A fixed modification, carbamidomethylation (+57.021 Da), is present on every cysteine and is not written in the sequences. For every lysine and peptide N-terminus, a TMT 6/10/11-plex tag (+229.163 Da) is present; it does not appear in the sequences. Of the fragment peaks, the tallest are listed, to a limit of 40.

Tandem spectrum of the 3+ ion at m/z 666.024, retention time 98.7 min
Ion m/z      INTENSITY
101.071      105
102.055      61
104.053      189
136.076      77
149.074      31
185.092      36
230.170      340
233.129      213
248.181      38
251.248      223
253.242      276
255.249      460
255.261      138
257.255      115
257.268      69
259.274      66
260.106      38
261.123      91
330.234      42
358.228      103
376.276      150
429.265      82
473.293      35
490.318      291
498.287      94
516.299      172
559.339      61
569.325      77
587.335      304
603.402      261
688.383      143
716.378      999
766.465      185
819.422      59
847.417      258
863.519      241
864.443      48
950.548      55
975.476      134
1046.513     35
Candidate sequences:
  QASAEMQASPYLNK - confident
Modified residues: only the fixed ones; Formula: C81[13C]8H144N20[15N]2O27S; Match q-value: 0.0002; Source protein: Complement C3-like (A0A3Q2EAS2); Precursor neutral mass: 1995.050 Da; Order taken from the database: none
Marked peaks:
- imm Q, 101.071
- imm E, 102.055
- imm M, 104.053
- imm Y, 136.076
- SP internal, 185.092
- whole tag, 230.170
- PY-CO internal, 233.129
- MQ internal, 260.106
- PY internal, 261.123
- a1, 330.234
- b1, 358.228
- y1, 376.276
- b2, 429.265
- y2-NH3, 473.293
- y2, 490.318
- b3-H2O, 498.287
- b3, 516.299
- a4, 559.339
- b4-H2O, 569.325
- b4, 587.335
- y3, 603.402
- a5, 688.383
- b5, 716.378
- y4, 766.465
- a6, 819.422
- b6, 847.417
- y5, 863.519
- y6, 950.548
- b7, 975.476
- b8, 1046.513

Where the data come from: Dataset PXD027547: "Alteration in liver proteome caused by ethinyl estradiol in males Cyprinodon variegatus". Sampled organism(s): Cyprinodon variegatus. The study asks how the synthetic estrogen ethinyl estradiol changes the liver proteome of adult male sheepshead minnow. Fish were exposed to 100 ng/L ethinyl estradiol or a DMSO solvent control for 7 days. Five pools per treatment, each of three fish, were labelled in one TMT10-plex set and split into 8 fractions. The sample: run type: fraction series; material: liver; sex: male; TMT mix: 5 ethinyl estradiol 100 ng/L pools and 5 solvent control (DMSO) pools; time: 7 days exposure. Digestion protease: trypsin. Which instrument? LTQ Orbitrap Elite.